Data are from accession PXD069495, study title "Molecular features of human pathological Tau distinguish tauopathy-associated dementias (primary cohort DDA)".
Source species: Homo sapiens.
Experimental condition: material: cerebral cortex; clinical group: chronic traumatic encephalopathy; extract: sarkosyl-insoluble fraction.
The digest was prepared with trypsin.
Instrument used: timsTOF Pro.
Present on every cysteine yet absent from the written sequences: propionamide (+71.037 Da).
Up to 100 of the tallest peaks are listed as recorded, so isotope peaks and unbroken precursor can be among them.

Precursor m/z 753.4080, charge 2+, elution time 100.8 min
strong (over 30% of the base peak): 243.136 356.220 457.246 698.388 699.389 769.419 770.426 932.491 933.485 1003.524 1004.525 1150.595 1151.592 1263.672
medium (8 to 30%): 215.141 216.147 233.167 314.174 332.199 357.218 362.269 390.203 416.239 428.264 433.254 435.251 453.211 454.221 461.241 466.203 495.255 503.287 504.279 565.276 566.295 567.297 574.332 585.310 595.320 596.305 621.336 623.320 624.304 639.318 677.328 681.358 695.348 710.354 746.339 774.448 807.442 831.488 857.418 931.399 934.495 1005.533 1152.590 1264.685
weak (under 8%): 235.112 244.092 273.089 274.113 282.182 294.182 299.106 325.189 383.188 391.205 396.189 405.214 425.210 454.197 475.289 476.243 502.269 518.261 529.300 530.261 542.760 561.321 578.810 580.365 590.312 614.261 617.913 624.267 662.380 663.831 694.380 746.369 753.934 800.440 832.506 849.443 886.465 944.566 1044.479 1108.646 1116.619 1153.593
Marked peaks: 294.182 is y2 +FK, 457.246 is y3 +Y, 585.310 is y4 +Q, 698.388 is y5 +L, 769.419 is y6 +A, 932.491 is y7 +Y, 1003.524 is y8 +A, 502.269 is y8 2+, 1150.595 is y9 +F, 1263.672 is y10 +I, 243.136 is b2 +LE, 356.220 is b3 +I, 503.287 is b4 +F, 574.332 is b5 +A, 567.297 is y4-H2O, 681.358 is y5-NH3, 215.141 is a2, 475.289 is a4, 332.199 is int IFA, 390.203 is int EIF, 405.214 is int LQY, 453.211 is int FAYA, 461.241 is int EIFA, 391.205 is int EIF M+1, 699.389 is y5 M+1, 770.426 is y6 M+1, 1004.525 is y8 M+1, 1005.533 is y8 M+2, 1151.592 is y9 M+1, 1152.590 is y9 M+2, 1153.593 is y9 M+3, 1264.685 is y10 M+1
Leading candidate: LEIFAYALQYFK
Assignment confidence: 99%
Modifications: none
Molecular formula: C76H108N14O18
Calculated monoisotopic mass: 1504.7966 Da
Precursor mass error: +3.2 ppm
Share of listed intensity explained: 61%
Bond coverage: 9 of 11
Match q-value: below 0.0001
Protein match: Heat shock 70 kDa protein 12A (HSPA12A, O43301)
Protein positions: 166-177
Species: Homo sapiens
Specificity: one end was not made by the enzyme